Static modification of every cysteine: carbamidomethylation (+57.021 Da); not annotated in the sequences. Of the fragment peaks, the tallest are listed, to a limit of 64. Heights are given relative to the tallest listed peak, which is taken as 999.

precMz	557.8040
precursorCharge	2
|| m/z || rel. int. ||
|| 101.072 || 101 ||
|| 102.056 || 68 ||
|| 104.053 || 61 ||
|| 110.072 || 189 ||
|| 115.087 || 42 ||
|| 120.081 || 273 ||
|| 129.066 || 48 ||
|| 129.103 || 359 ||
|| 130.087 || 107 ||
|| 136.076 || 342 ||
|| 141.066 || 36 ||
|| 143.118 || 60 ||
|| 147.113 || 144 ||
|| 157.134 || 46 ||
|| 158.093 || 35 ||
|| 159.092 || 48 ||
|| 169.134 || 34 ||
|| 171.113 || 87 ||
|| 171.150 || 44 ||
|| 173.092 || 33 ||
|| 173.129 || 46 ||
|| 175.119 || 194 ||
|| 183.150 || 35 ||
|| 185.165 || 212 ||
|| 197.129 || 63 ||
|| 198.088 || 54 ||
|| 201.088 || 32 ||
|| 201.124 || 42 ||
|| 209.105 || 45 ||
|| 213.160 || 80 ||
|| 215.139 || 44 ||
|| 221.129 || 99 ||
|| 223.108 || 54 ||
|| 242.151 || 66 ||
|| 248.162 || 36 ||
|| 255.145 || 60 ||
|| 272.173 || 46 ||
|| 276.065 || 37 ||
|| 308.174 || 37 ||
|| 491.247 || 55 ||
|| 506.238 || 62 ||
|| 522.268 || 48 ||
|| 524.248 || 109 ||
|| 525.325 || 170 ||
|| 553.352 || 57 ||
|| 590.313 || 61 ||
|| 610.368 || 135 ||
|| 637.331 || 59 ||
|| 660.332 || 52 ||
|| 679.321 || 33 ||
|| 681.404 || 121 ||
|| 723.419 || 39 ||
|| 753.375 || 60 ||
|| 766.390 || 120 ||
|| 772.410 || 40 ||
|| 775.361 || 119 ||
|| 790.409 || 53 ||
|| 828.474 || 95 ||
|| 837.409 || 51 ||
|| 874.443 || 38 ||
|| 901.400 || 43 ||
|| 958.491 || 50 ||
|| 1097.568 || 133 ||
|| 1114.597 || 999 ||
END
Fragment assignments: [(175.119, "y1"), (553.352, "y5"), (610.368, "y6"), (681.404, "y7"), (828.474, "y8"), (158.093, "y1-NH3"), (141.066, "b2-H2O"), (198.088, "b3-H2O"), (1114.597, "precursor"), (120.081, "Imm-F")]
Match: ASGAFAGPLPAR, confident, 98%
Intensity explained: 32%
Taxon: Trypanosoma brucei
Observed mass: 1113.593 Da
Order not shown by the fragments: A1-A4, P8-A11

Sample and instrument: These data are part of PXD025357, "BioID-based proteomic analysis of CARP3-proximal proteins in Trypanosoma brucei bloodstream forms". Taxon: Trypanosoma brucei. Sample conditions: material: cells; time: bloodstream form. Proteolysis was carried out with trypsin. Mass spectrometer: Q Exactive. Multiply charged fragments may be listed at their singly charged m/z, since the data were charge-deconvoluted.